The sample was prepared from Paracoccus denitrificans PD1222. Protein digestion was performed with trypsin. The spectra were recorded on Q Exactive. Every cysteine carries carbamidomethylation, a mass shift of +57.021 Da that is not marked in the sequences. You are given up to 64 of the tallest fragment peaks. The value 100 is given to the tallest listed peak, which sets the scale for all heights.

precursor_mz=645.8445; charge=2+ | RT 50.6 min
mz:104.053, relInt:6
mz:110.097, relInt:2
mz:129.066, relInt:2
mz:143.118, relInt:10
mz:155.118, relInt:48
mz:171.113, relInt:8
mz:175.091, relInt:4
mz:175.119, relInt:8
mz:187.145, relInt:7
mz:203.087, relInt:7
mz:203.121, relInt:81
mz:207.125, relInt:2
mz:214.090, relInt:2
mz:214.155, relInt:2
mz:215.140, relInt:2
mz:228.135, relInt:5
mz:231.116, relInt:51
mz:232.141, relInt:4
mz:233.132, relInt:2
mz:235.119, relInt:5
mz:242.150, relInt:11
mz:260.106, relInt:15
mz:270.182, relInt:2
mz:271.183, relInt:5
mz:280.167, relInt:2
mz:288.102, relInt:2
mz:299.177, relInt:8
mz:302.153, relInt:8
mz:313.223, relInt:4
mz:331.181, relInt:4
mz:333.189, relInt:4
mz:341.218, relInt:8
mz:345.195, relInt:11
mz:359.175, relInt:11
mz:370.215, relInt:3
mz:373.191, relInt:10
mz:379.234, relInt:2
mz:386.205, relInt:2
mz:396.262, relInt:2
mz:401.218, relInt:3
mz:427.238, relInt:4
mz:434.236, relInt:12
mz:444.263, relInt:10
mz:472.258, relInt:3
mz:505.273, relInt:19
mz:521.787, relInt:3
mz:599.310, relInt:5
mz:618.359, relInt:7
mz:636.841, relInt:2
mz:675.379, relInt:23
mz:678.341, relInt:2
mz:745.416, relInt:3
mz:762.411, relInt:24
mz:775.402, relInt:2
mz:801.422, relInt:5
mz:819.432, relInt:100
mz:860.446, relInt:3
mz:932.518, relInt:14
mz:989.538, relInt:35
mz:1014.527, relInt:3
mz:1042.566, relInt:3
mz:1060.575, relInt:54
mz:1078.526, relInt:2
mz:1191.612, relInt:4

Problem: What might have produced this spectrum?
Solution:
#1 VMAGLGSGLATTGR, very high, 99%

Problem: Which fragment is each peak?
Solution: 104.053 immonium M, 129.066 internal AG, 143.118 internal GL-28, 171.113 internal GL, 175.091 internal MA-28, 175.119 y1, 203.087 internal MA, 203.121 a2, 228.135 internal GLG, 231.116 b2, 232.141 y2, 242.150 internal AGL, 260.106 internal MAG, 302.153 b3, 331.181 a4, 333.189 y3, 359.175 b4, 373.191 internal MAGL, 401.218 y9-18^2+, 434.236 y4, 444.263 a5, 472.258 b5, 505.273 y5, 521.787 y12-18^2+, 618.359 y6, 636.841 precursor-18^2+, 675.379 y7, 762.411 y8, 801.422 y9-18, 819.432 y9, 932.518 y10, 989.538 y11, 1042.566 y12-18, 1060.575 y12, 1191.612 y13

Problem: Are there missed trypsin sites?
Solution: It has none.